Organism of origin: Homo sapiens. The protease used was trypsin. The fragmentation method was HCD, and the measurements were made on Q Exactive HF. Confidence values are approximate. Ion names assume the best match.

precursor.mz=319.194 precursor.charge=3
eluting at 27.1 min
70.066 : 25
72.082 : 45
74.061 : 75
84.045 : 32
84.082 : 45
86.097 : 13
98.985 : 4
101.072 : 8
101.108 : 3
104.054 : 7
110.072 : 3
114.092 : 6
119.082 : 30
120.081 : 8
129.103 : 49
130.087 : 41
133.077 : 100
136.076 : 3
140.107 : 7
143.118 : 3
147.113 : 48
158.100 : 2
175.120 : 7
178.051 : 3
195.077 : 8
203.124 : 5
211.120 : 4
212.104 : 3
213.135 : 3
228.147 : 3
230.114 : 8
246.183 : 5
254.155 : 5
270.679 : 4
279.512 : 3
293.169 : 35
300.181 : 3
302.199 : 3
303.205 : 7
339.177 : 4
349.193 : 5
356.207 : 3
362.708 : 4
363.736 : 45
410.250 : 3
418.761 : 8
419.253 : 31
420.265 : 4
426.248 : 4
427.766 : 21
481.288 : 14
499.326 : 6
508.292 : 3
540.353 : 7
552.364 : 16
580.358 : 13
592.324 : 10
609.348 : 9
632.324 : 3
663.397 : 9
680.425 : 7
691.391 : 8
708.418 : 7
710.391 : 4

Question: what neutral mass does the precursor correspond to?
The value is 954.560 Da, the product of (m/z − 1.00728) and 3.

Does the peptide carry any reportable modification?
Negative.

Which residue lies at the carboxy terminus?
Residue: lysine (K).

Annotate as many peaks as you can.
147.113 y1 +K | 74.061 y1++ | 246.183 y2 +V | 303.205 y3 +G | 499.326 y5 +PV | 363.736 y7++ +AR | 427.766 y8++ +Q | 230.114 b2 +TQ | 710.391 b7 | 129.103 y1-H2O | 130.087 y1-NH3 | 419.253 y8-NH3++ | 212.104 b2-H2O | 356.207 int(QAR) | 410.250 int(RPVG) | 70.066 Imm-P | 72.082 Imm-V | 84.045 Imm-Q-NH3 | 84.082 Imm-K-NH3 | 101.072 Imm-Q | 101.108 Imm-K

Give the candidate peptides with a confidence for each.
TQARPVGVK [firm]

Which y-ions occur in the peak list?
y1, y2, y3, y5, y7 and y8.

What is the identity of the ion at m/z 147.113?
m/z 147.113 = y1; the last residue (K), charge 1+.